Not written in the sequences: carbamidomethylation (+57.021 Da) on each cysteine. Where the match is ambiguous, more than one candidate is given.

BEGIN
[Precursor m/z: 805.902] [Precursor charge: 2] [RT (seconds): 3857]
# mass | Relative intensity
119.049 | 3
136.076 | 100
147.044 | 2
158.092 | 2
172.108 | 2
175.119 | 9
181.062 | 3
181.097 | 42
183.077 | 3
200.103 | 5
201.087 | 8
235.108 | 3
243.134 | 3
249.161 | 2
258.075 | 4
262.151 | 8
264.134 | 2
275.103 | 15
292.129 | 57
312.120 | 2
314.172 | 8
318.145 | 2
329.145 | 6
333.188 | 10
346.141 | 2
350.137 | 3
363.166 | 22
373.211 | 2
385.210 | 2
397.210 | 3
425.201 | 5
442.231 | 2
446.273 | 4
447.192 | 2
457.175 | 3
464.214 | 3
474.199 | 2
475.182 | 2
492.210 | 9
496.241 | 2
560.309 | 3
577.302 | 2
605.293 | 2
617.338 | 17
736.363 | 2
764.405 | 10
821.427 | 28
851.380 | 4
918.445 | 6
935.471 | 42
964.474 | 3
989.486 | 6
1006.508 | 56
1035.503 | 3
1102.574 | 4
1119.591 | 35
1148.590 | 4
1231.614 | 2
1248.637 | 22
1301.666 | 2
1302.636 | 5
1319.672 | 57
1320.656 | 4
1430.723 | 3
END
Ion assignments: y1 +R 175.119, y2 +S 262.151, y3 +A 333.188, y4 +L 446.273, y6 +GN 617.338, y7 +F 764.405, y8 +G 821.427, y9 +N 935.471, y10 +A 1006.508, y11 +L 1119.591, y12 +E 1248.637, y13 +A 1319.672, b2 +YQ 292.129, b3 +A 363.166, b4 +E 492.210, b5 +L 605.293, y1-NH3 158.092, y9-NH3 918.445, y10-NH3 989.486, y11-NH3 1102.574, y12-NH3 1231.614, y13-H2O 1301.666, y13-NH3 1302.636, b2-NH3 275.103, b3-NH3 346.141, b4-H2O 474.199, b4-NH3 475.182, a2 264.134, a4 464.214, a5 577.302, internal QA-CO 172.108, internal AE-H2O 183.077, internal QA 200.103, internal AE 201.087, internal EL 243.134, internal AEL 314.172, internal QAE 329.145, internal AELA 385.210, internal QAEL 442.231, immonium Y 136.076
Peptide matches:
#1 YQAELANGFGNLASR (secure)
Molecular formula: C70H107N21O23
Share of listed intensity explained: 84%
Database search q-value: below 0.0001
Measured neutral mass: 1609.789 Da
Residues whose order the peaks leave open: Y1-Q2, G10-N11
Further peaks fit a co-eluting peptide: ADYILAIDQGTTSSR/2 at m/z 805.91, with b3 350.137, y7 736.363, y9 964.474, y10 1035.503, y11 1148.590

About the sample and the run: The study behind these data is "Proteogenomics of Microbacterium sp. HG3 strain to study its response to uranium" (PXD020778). This sample is of Microbacterium sp. origin. The study examines the proteome of Microbacterium sp. HG3 exposed to 10 µM uranyl nitrate compared with unexposed control cultures. Samples were taken 30 min, 4 h and 24 h after exposure, and spectra were searched against a protein database derived from the strain's complete genome. Conditions of this sample: strain: HG3. The digestion used trypsin. What were the spectra measured on? Q Exactive HF.